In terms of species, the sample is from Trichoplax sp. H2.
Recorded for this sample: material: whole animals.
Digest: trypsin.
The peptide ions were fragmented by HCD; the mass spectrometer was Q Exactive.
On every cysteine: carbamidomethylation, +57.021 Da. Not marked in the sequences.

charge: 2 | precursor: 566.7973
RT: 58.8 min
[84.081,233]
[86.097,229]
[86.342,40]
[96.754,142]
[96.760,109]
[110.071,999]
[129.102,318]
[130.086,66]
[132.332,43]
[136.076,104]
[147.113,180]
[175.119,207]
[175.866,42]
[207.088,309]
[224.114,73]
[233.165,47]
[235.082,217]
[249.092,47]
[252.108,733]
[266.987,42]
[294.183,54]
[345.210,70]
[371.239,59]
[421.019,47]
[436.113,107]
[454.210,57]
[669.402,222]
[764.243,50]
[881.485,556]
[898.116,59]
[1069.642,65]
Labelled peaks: 110.071 (Imm-H), 252.108 (b2), 881.485 (y8), 86.097 (Imm-L/I), 669.402 (y6), 235.082 (b2-NH3), 175.119 (y1), 224.114 (a2), 371.239 (y3)
First choice: HNPDANIPVR (confidence 90%)
Mods: none
Monoisotopic mass: 1131.5785 Da
Error: +1.4 ppm
Bonds covered: 4 of 9
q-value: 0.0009
From protein: Uncharacterized protein (TRIADDRAFT_58047, B3S2J4)
Position in protein: 526-535
Observed mass: 1131.580 Da
Stretches of unproven order: H1-N2, P3-D4, A5-I7, P8-V9